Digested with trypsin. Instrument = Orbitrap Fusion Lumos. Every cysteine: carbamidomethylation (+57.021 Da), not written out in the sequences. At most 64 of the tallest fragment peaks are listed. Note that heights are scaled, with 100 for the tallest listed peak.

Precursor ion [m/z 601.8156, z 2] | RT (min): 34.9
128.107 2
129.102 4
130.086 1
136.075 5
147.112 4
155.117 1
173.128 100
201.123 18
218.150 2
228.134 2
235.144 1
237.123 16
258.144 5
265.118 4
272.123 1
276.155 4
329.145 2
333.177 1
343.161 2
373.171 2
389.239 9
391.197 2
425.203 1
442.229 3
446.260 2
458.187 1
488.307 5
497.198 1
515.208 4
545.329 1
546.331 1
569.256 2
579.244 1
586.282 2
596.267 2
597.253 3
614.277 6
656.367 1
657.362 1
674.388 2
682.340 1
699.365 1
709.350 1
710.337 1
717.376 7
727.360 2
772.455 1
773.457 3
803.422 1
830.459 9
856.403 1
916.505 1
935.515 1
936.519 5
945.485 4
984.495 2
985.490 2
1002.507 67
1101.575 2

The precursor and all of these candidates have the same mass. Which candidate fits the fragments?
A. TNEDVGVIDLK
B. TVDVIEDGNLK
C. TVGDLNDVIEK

TVGDLNDVIEK (C). b and y ion matches: 3 for A, 4 for B and 12 for C.

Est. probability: 0.99
Assignments:
y1-H2O	129.102
y1-NH3	130.086
y1	147.112
a2	173.128
b2	201.123
internal LN	228.134
b3	258.144
internal VGD	272.123
y2	276.155
internal NDV	329.145
internal DLN	343.161
b4	373.171
y3	389.239
internal LNDV	442.229
internal DLND	458.187
y4	488.307
y6-H2O	699.365
y6	717.376
y7	830.459
y8	945.485
y9-H2O	984.495
y9-NH3	985.490
y9	1002.507
y10	1101.575
Likely co-fragmented peptide: TYYVQVIDAK (2+, m/z 600.32): y2 218.150, b2 265.118, y3 333.177, y4 446.260, y5 545.329, y7 772.455, y8 935.515